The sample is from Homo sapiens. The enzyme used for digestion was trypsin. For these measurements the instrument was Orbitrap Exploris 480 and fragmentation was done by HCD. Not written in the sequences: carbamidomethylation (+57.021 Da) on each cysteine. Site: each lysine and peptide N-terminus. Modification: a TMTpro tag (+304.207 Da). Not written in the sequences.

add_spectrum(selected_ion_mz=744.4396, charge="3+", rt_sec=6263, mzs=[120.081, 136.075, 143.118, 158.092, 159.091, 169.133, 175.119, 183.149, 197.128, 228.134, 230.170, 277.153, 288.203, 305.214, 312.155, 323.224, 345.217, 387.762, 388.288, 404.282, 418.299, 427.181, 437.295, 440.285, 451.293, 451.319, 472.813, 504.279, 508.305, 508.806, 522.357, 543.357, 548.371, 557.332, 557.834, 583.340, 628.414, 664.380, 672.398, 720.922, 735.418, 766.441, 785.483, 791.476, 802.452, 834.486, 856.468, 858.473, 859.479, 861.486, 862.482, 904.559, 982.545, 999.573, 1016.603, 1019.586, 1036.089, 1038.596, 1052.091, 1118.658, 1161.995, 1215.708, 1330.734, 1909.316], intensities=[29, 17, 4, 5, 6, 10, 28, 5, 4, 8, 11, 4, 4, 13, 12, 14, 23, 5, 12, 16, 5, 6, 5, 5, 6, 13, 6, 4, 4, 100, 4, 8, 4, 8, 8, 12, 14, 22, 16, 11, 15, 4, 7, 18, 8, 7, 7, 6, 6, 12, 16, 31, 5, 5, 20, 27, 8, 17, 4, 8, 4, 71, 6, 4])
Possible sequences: {"RVEIVDPVDIYLNLLR": 0.98}
Modifications: only the fixed ones; Molecular formula: C96[13C]7H172N24[15N]2O28; Calculated monoisotopic mass: 2230.3010 Da; Share of listed intensity explained: 66%; Cleavages seen: 10 of 15; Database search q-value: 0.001; Protein: Phosphoglucomutase-like protein 5 (PGM5, Q15124); Residues: 190-205; Peptide ends: one end was not made by the enzyme; Residues the ladder does not order: R1-E3, I4-V5, L12-L14
Fragment ions:
- immonium Y, 136.075
- y1-NH3, 158.092
- internal-PV-CO, 169.133
- y1, 175.119
- internal-PV, 197.128
- internal-LN, 228.134
- internal-IY, 277.153
- y2, 288.203
- tag ion, 305.214
- internal-VDP, 312.155
- b3++, 345.217
- internal-DPVD, 427.181
- b5++, 451.293
- internal-IYLN, 504.279
- b6++, 508.806
- b2-NH3, 543.357
- b7++, 557.332
- b7++ isotope, 557.834
- y5, 628.414
- b9++, 664.380
- b3-NH3, 672.398
- b10++, 720.922
- b4-NH3, 785.483
- y6, 791.476
- b11++, 802.452
- y7, 904.559
- b6-NH3, 999.573
- b6, 1016.603
- y8, 1019.586
- y9, 1118.658
- y10, 1215.708
- y11, 1330.734